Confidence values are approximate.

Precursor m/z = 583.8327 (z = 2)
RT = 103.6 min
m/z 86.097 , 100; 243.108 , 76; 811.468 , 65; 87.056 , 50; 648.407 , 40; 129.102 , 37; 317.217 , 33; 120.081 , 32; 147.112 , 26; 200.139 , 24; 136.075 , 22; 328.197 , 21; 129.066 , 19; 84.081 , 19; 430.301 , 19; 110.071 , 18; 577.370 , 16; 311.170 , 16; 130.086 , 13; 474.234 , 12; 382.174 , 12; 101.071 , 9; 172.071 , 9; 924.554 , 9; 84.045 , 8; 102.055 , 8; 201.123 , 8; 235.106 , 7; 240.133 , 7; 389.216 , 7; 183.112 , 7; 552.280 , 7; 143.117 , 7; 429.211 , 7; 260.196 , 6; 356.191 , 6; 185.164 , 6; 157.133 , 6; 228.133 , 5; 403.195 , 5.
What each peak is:
m/z 147.112: y1
m/z 260.196: y2
m/z 317.217: y3
m/z 430.301: y4
m/z 577.370: y5
m/z 648.407: y6
m/z 811.468: y7
m/z 924.554: y8
m/z 129.066: b2
m/z 243.108: b3
m/z 356.191: b4
m/z 129.102: y1-H2O
m/z 130.086: y1-NH3
m/z 101.071: a2
m/z 328.197: a4
m/z 172.071: int GN
m/z 200.139: int NI-CO
m/z 228.133: int NI
m/z 235.106: int YA
m/z 382.174: int YAF
m/z 389.216: int AFIG
m/z 84.081: Imm-K-NH3
m/z 86.097: Imm-L/I
m/z 87.056: Imm-N
m/z 120.081: Imm-F
m/z 136.075: Imm-Y
Hits:
#1 AGNIYAFIGLK [0.99]
PTMs: none
Chemical formula: C56H87N13O14
Matched intensity: 85%
Order not fixed by the main ion series: A1-G2

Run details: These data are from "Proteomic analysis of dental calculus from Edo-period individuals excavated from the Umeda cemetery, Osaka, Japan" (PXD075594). Calculus (<10 mg) decalcified with EDTA (Tryps-IN protocol); EDTA supernatant and washed pellet fractions digested with trypsin and Lys-C, C18 StageTip cleanup; LC-MS/MS on Orbitrap Q Exactive Plus. The sample: organism: Homo sapiens; material: dental calculus (archaeological). Protease for the digest: trypsin. Setup: Q Exactive Plus, HCD.